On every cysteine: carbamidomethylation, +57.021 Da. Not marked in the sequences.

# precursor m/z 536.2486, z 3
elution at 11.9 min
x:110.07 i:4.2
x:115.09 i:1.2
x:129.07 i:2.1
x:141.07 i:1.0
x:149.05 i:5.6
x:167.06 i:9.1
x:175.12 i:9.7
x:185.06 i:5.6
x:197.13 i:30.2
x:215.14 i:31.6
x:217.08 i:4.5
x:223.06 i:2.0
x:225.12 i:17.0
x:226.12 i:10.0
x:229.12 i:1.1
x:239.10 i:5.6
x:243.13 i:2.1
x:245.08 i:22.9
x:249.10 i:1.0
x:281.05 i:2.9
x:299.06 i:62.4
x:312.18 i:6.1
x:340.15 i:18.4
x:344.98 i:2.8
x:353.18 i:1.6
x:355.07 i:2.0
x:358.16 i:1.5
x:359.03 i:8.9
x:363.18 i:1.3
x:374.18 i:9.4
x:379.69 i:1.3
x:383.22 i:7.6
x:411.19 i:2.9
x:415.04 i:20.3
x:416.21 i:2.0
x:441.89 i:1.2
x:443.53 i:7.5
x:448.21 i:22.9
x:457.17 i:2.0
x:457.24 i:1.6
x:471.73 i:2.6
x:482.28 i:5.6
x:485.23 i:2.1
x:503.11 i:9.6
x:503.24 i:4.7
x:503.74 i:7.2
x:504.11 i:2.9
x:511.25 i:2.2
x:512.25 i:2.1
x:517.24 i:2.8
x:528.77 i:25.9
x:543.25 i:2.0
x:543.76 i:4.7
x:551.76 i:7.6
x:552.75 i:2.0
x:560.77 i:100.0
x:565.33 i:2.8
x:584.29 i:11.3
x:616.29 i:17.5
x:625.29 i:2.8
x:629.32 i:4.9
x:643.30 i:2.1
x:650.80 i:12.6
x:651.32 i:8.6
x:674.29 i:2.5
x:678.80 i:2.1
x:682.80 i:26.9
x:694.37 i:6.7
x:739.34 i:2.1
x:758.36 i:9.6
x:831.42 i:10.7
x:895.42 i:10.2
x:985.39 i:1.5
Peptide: ELDEPQHEM(+15.99)VAHR, probability 99%
PTMs: oxidation on M9
Chemical formula: C66H103N21O24S
Share of listed intensity explained: 63%
Bond coverage: 11 of 12
Protein: Zinc finger and SCAN domain-containing protein 9 (ZSCAN9, O15535)
Stretches of unproven order: E1-L2
Explained peaks: 110.07 H immonium, 175.12 y1, 215.14 a2, 217.08 int DE-CO, 225.12 b2-H2O, 226.12 int PQ, 229.12 int LD, 243.13 b2, 245.08 int DE, 312.18 y2, 340.15 b3-H2O, 358.16 b3, 363.18 int PQH, 383.22 y3, 416.21 y7-CH4SO(2+), 448.21 y7(2+), 482.28 y4, 503.24 y8-H2O(2+), 503.74 y8-NH3(2+), 512.25 y8(2+), 528.77 y9-CH4SO(2+), 551.76 y9-H2O(2+), 560.77 y9(2+), 616.29 y10-H2O(2+), 625.29 y10(2+), 629.32 y5, 650.80 y11-CH4SO(2+), 674.29 y11-NH3(2+), 682.80 y11(2+), 694.37 y6-CH4SO, 758.36 y6, 831.42 y7-CH4SO, 895.42 y7

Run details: Sample source (organism): Homo sapiens. Protease for the digest: trypsin. Precursors were fragmented using HCD.